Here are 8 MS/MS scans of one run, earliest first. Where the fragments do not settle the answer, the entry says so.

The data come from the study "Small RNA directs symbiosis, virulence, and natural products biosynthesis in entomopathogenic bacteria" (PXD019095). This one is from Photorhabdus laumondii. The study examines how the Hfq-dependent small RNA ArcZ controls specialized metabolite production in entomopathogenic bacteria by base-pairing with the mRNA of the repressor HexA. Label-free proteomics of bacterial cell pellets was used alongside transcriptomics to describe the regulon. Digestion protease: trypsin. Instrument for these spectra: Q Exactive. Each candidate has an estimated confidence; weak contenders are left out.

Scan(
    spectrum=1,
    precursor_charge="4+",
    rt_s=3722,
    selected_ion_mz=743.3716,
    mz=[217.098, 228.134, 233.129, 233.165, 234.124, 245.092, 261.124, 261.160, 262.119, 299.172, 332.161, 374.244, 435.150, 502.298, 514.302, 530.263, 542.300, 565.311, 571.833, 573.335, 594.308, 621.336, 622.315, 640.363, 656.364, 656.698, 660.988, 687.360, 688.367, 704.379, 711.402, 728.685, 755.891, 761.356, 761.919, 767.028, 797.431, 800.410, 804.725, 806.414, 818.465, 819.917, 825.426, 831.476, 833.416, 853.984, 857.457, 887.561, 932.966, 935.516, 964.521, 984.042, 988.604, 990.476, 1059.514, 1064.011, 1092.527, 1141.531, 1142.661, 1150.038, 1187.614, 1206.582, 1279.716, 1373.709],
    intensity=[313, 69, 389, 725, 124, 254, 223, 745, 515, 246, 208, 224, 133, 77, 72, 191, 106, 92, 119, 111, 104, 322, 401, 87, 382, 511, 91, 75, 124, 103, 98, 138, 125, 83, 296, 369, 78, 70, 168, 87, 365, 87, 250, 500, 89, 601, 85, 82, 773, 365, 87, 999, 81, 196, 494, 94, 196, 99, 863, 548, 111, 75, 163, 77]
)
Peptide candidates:
#1 FLLANLN[Deamidated]GFDPEQHSVKPEEMAVLDR [90%]
Mass error: -0.7 ppm; Taxon: Photorhabdus laumondii
Peaks accounted for: 228.13 -> int. NL | 233.17 -> a(2) | 261.16 -> b(2) | 299.17 -> int. LAN | 374.24 -> b(3) | 435.15 -> int. N[Deamidated]GFD | 502.30 -> y(4) | 530.26 -> y(9)++ | 542.30 -> b(5)-NH3 | 573.34 -> y(5) | 594.31 -> y(10)++ | 622.32 -> y(16)+++ | 687.36 -> y(12)++ | 704.38 -> y(6) | 728.69 -> y(19)+++ | 755.89 -> y(13)++ | 767.03 -> y(20)+++ | 804.73 -> y(21)+++ | 819.92 -> y(14)++ | 833.42 -> y(7) | 932.97 -> y(16)++ | 990.48 -> y(17)++ | 1059.51 -> y(9) | 1064.01 -> y(18)++ | 1092.53 -> y(19)++ | 1141.53 -> y(20)-NH3++ | 1150.04 -> y(20)++ | 1187.61 -> y(10) | 1206.58 -> y(21)++ | 1373.71 -> y(12)

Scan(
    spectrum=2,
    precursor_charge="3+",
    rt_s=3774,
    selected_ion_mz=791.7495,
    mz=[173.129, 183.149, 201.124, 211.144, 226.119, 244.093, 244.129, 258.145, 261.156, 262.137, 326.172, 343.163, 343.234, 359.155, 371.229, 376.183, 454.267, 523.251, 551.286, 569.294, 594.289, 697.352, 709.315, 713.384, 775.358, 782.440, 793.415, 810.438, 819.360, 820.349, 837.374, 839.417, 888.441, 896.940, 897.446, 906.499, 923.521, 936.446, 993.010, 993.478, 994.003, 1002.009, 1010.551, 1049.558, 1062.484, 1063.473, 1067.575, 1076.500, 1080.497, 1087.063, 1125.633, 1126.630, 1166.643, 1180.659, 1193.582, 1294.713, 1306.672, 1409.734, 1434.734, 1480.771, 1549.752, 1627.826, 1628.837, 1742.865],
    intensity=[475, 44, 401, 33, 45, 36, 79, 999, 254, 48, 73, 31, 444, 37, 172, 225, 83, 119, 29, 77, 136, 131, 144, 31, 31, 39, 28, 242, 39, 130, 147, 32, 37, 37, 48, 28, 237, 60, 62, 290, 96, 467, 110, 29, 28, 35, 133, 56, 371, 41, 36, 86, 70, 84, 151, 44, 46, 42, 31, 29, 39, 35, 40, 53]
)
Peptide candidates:
#1 SLGIPLDKDQLLSGVQDAFN[Deamidated]NK [75%]
#2 SLGIPLDKDQLLSGVQDAFNN[Deamidated]K [20%]
These differ only in where the modification sits.
Taxon: Photorhabdus laumondii
Peaks accounted for, taking the likeliest candidate: 173.13 -> a(2) | 183.15 -> int. IP-CO | 201.12 -> b(2) | 211.14 -> int. IP | 244.09 -> int. DQ | 244.13 -> y(2)-NH3 | 258.15 -> b(3) | 261.16 -> y(2) | 326.17 -> int. PLD | 343.16 -> int. VQD | 343.23 -> a(4) | 359.16 -> y(3)-NH3 | 371.23 -> b(4) | 376.18 -> y(3) | 454.27 -> int. PLDK | 523.25 -> y(4) | 569.29 -> int. PLDKD | 594.29 -> y(5) | 697.35 -> int. PLDKDQ | 709.32 -> y(6) | 819.36 -> y(7)-H2O | 820.35 -> y(7)-NH3 | 837.37 -> y(7) | 896.94 -> y(16)++ | 897.45 -> y(16)++ isotope | 936.45 -> y(8) | 993.01 -> y(18)-H2O++ | 1002.01 -> y(18)++ | 1049.56 -> b(10)-H2O | 1062.48 -> y(10)-H2O | 1063.47 -> y(10)-NH3 | 1067.58 -> b(10) | 1080.50 -> y(10) | 1087.06 -> y(20)++ | 1180.66 -> b(11) | 1193.58 -> y(11) | 1306.67 -> y(12) | 1434.73 -> y(13) | 1549.75 -> y(14)

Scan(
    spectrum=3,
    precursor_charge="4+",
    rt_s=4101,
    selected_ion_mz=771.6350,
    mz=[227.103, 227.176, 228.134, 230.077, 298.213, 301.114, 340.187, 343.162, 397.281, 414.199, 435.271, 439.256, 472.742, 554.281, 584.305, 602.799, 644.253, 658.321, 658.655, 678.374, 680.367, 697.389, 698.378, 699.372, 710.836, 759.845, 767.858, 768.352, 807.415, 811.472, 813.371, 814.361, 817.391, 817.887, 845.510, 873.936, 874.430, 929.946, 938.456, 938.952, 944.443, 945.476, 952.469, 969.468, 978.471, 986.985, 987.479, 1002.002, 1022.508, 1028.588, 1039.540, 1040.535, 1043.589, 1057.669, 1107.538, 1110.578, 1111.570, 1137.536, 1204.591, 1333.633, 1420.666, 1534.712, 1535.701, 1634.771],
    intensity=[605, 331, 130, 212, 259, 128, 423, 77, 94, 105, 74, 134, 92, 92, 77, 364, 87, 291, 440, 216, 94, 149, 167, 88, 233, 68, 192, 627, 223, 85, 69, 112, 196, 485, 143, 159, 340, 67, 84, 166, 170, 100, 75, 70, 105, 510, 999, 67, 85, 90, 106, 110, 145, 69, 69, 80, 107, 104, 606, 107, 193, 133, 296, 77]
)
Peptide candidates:
#1 IIAVNDALNDAPELVN[Deamidated]SEPYHEGWLFR [55%]
#2 IIAVN[Deamidated]DALNDAPELVNSEPYHEGWLFR [20%]
#3 IIAVNDALN[Deamidated]DAPELVNSEPYHEGWLFR [20%]
These differ only in where the modification sits.
Taxon: Photorhabdus laumondii
Peaks accounted for, taking the likeliest candidate: 227.10 -> int. PE | 227.18 -> b(2) | 228.13 -> int. LN | 230.08 -> int. ND | 298.21 -> b(3) | 301.11 -> int. NDA | 340.19 -> int. PEL | 343.16 -> int. LND | 397.28 -> b(4) | 414.20 -> int. NDAL | 435.27 -> y(3) | 439.26 -> int. PELV | 472.74 -> y(7)++ | 554.28 -> int. PELVN[Deamidated] | 602.80 -> y(9)++ | 658.32 -> y(10)-H2O++ | 658.66 -> y(16)+++ | 678.37 -> y(5) | 680.37 -> b(7)-NH3 | 697.39 -> b(7) | 710.84 -> y(11)++ | 768.35 -> y(12)++ | 807.42 -> y(6) | 817.89 -> y(13)++ | 874.43 -> y(14)++ | 929.95 -> y(15)-H2O++ | 938.95 -> y(15)++ | 978.47 -> y(16)-H2O++ | 987.48 -> y(16)++ | 1022.51 -> b(10)-NH3 | 1039.54 -> b(10) | 1040.54 -> b(10) isotope | 1107.54 -> y(8) | 1110.58 -> b(11) | 1111.57 -> b(11) isotope | 1137.54 -> y(19)++ | 1204.59 -> y(9) | 1333.63 -> y(10) | 1420.67 -> y(11) | 1535.70 -> y(12) | 1634.77 -> y(13)

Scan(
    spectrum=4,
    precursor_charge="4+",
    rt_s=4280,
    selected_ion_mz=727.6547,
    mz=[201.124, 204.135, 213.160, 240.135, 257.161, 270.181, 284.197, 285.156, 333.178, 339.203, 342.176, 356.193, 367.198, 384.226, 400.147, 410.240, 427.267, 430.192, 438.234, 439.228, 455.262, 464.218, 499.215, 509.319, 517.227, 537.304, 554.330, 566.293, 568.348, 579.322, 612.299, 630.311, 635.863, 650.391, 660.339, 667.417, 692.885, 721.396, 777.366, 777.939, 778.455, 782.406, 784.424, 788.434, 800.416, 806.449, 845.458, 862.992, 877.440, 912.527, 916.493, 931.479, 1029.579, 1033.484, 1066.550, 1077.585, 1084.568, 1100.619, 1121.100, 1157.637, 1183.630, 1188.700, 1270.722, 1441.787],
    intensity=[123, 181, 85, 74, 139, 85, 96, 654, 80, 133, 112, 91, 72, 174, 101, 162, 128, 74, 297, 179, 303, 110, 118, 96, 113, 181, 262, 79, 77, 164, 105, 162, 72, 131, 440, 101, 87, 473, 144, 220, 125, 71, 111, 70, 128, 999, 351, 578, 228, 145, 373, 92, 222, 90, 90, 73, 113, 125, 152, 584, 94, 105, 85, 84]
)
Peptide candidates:
#1 GNLVAVISN[Deamidated]GSAVLGLGNIGALAGKPVMEGK [95%]
Mass error: -0.1 ppm; Taxon: Photorhabdus laumondii
Peaks accounted for: 201.12 -> int. IS | 204.14 -> y(2) | 213.16 -> int. LV | 257.16 -> a(3) | 270.18 -> int. VAV | 284.20 -> int. LVA | 285.16 -> b(3) | 333.18 -> y(3) | 342.18 -> int. GLGN | 356.19 -> int. NIGA | 367.20 -> b(4)-NH3 | 384.23 -> b(4) | 427.27 -> a(5) | 438.23 -> b(5)-NH3 | 455.26 -> b(5) | 464.22 -> y(4) | 537.30 -> b(6)-NH3 | 554.33 -> b(6) | 579.32 -> y(12)++ | 635.86 -> y(13)++ | 650.39 -> b(7)-NH3 | 660.34 -> y(6) | 667.42 -> b(7) | 692.89 -> y(14)++ | 721.40 -> y(15)++ | 777.94 -> y(16)++ | 788.43 -> y(7) | 806.45 -> y(17)++ | 845.46 -> y(8) | 862.99 -> y(18)++ | 912.53 -> y(19)++ | 916.49 -> y(9) | 1029.58 -> y(10) | 1066.55 -> b(12)-H2O | 1077.59 -> y(23)++ | 1084.57 -> b(12) | 1100.62 -> y(11) | 1121.10 -> y(24)++ | 1157.64 -> y(12) | 1183.63 -> b(13) | 1270.72 -> y(13) | 1441.79 -> y(15)

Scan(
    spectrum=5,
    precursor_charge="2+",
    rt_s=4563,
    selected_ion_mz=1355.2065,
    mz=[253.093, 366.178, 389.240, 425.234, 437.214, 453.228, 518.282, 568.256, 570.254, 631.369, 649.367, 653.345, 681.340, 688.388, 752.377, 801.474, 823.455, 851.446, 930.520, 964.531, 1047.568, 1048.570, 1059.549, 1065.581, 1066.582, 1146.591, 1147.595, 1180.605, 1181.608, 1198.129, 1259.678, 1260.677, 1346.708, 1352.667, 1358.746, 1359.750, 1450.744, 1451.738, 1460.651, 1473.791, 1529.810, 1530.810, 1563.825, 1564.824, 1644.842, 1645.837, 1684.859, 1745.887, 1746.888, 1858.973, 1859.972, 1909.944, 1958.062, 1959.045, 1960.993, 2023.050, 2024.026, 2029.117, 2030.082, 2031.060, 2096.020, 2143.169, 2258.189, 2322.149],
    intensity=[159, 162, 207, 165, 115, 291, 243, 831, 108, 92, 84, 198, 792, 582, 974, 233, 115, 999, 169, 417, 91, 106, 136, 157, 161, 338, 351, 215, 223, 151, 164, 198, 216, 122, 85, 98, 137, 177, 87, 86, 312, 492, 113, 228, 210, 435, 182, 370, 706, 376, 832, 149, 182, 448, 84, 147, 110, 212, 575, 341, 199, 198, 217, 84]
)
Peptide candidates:
#1 AMLHDIAVLTN[Deamidated]GNVISEEIGLELEK [98%]
Mass error: +1.5 ppm; Taxon: Photorhabdus laumondii
Peaks accounted for: 253.09 -> int. HD | 366.18 -> int. LHD | 389.24 -> y(3) | 425.23 -> a(4) | 437.21 -> int. HDIA | 453.23 -> b(4) | 518.28 -> y(4) | 568.26 -> b(5) | 631.37 -> y(5) | 653.35 -> a(6) | 681.34 -> b(6) | 688.39 -> y(6) | 752.38 -> b(7) | 801.47 -> y(7) | 823.46 -> a(8) | 851.45 -> b(8) | 930.52 -> y(8) | 964.53 -> b(9) | 1047.57 -> b(10)-H2O | 1048.57 -> b(10)-H2O isotope | 1059.55 -> y(9) | 1065.58 -> b(10) | 1066.58 -> b(10) isotope | 1146.59 -> y(10) | 1147.60 -> y(10) isotope | 1180.61 -> b(11) | 1181.61 -> b(11) isotope | 1259.68 -> y(11) | 1260.68 -> y(11) isotope | 1346.71 -> prec-NH3++ | 1358.75 -> y(12) | 1359.75 -> y(12) isotope | 1450.74 -> b(14) | 1451.74 -> b(14) isotope | 1529.81 -> y(14) | 1530.81 -> y(14) isotope | 1563.83 -> b(15) | 1644.84 -> y(15) | 1745.89 -> y(16) | 1746.89 -> y(16) isotope | 1858.97 -> y(17) | 1859.97 -> y(17) isotope

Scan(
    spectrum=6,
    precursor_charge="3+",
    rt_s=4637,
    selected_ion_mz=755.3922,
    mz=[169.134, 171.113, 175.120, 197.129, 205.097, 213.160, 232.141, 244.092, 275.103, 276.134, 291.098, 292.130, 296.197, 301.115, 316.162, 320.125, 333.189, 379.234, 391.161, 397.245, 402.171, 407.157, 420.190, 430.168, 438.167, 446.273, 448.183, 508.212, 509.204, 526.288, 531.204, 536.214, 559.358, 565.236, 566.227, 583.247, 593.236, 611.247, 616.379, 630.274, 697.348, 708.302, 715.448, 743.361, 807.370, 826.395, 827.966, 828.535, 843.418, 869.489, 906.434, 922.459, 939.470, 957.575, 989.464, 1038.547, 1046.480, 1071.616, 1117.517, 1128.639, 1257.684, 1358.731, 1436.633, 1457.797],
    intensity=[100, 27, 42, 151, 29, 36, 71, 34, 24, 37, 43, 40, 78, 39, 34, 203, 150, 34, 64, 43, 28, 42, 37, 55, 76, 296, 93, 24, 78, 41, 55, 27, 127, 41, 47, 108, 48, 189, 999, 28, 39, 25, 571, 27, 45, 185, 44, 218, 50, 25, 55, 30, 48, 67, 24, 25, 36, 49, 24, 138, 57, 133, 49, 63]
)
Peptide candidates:
#1 N[Deamidated]GFAGYPVVTEGNELVGIITGR [98%]
Mass error: +2.8 ppm; Taxon: Photorhabdus laumondii
Peaks accounted for: 169.13 -> int. PV-CO | 171.11 -> int. GI | 175.12 -> y(1) | 197.13 -> int. PV | 205.10 -> int. GF | 213.16 -> int. LV | 232.14 -> y(2) | 244.09 -> int. NE | 276.13 -> int. GFA | 292.13 -> a(3) | 296.20 -> int. PVV | 301.12 -> int. EGN | 316.16 -> y(3)-NH3 | 320.13 -> b(3) | 333.19 -> y(3) | 391.16 -> b(4) | 397.25 -> int. PVVT | 420.19 -> a(5) | 430.17 -> b(5)-H2O | 446.27 -> y(4) | 448.18 -> b(5) | 526.29 -> int. PVVTE | 559.36 -> y(5) | 583.25 -> a(6) | 593.24 -> b(6)-H2O | 611.25 -> b(6) | 616.38 -> y(6) | 708.30 -> b(7) | 715.45 -> y(7) | 807.37 -> b(8) | 828.54 -> y(8) | 906.43 -> b(9) | 957.58 -> y(9) | 1071.62 -> y(10) | 1128.64 -> y(11) | 1257.68 -> y(12) | 1358.73 -> y(13) | 1436.63 -> b(14) | 1457.80 -> y(14)

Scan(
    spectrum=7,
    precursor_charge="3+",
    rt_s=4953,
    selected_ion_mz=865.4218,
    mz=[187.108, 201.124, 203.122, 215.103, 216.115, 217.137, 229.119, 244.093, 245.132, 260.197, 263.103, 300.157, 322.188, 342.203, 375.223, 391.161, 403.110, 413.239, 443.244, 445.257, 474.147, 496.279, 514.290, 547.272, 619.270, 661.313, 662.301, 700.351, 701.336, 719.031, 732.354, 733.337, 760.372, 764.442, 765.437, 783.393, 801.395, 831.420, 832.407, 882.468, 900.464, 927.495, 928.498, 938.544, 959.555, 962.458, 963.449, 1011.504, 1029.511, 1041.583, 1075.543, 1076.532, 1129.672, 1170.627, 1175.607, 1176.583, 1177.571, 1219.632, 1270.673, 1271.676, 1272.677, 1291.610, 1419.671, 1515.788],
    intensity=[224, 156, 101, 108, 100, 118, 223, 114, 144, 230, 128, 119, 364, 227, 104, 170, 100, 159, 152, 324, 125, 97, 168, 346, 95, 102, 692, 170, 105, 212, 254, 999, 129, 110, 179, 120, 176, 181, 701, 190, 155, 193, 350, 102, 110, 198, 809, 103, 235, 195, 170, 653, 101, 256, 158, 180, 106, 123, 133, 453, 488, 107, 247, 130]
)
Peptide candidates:
#1 LDIATGETVEFDQVLMVAN[Deamidated]GDDIK [90%]
Mass error: -1.3 ppm; Taxon: Photorhabdus laumondii
Peaks accounted for: 201.12 -> a(2) | 217.14 -> int. LM-CO | 229.12 -> b(2) | 244.09 -> int. DQ | 245.13 -> int. LM | 260.20 -> y(2) | 263.10 -> int. FD | 300.16 -> int. DIA | 342.20 -> b(3) | 375.22 -> y(3) | 391.16 -> int. FDQ | 403.11 -> int. N[Deamidated]GDD | 413.24 -> b(4) | 496.28 -> b(5)-H2O | 514.29 -> b(5) | 547.27 -> y(5) | 662.30 -> y(6) | 700.35 -> b(7) | 701.34 -> y(13)-NH3++ | 733.34 -> y(7) | 801.40 -> b(8) | 832.41 -> y(8) | 882.47 -> b(9)-H2O | 900.46 -> b(9) | 963.45 -> y(9) | 1011.50 -> b(10)-H2O | 1029.51 -> b(10) | 1076.53 -> y(10) | 1175.61 -> y(11) | 1176.58 -> b(11) | 1177.57 -> b(11) isotope | 1291.61 -> b(12) | 1419.67 -> b(13)

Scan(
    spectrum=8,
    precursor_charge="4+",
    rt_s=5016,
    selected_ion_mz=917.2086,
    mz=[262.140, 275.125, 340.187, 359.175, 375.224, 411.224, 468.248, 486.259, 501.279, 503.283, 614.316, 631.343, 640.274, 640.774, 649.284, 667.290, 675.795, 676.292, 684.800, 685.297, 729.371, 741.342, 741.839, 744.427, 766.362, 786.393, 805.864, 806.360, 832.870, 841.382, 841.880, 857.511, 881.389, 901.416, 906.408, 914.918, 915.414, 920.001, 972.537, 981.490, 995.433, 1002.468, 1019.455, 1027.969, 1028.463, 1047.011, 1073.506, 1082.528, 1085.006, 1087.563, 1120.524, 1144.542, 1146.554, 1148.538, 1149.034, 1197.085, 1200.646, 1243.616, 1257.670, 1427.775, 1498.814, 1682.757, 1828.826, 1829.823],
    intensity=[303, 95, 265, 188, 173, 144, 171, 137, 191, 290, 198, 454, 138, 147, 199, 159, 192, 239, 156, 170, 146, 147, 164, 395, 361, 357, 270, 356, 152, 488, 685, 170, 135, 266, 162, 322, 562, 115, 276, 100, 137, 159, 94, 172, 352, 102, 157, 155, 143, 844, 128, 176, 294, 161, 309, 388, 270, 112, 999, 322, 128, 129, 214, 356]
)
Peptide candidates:
#1 HHQTYVN[Deamidated]NTNSALEAFPELAGLGIDDLIQQLDK [70%]
#2 HHQTYVNN[Deamidated]TNSALEAFPELAGLGIDDLIQQLDK [25%]
These differ only in where the modification sits.
Taxon: Photorhabdus laumondii
Peaks accounted for, taking the likeliest candidate: 262.14 -> y(2) | 275.13 -> b(2) | 340.19 -> int. PEL | 375.22 -> y(3) | 411.22 -> int. PELA | 468.25 -> int. PELAG | 486.26 -> y(4)-NH3 | 503.28 -> y(4) | 614.32 -> y(5)-NH3 | 631.34 -> y(5) | 640.27 -> b(11)-H2O++ | 640.77 -> b(11)-NH3++ | 649.28 -> b(11)++ | 667.29 -> b(5) | 675.80 -> b(12)-H2O++ | 676.29 -> b(12)-NH3++ | 684.80 -> b(12)++ | 685.30 -> b(12)++ isotope | 741.34 -> b(13)++ | 741.84 -> b(13)++ isotope | 744.43 -> y(6) | 766.36 -> b(6) | 805.86 -> b(14)++ | 806.36 -> b(14)++ isotope | 832.87 -> b(15)-NH3++ | 841.38 -> b(15)++ | 841.88 -> b(15)++ isotope | 857.51 -> y(7) | 881.39 -> b(7) | 906.41 -> b(16)-NH3++ | 914.92 -> b(16)++ | 915.41 -> b(16)++ isotope | 972.54 -> y(8) | 995.43 -> b(8) | 1019.46 -> b(18)-NH3++ | 1027.97 -> b(18)++ | 1028.46 -> b(18)++ isotope | 1087.56 -> y(9) | 1148.54 -> b(21)++ | 1149.03 -> b(21)++ isotope | 1200.65 -> y(10) | 1257.67 -> y(11) | 1427.78 -> y(13) | 1498.81 -> y(14) | 1828.83 -> b(16) | 1829.82 -> b(16) isotope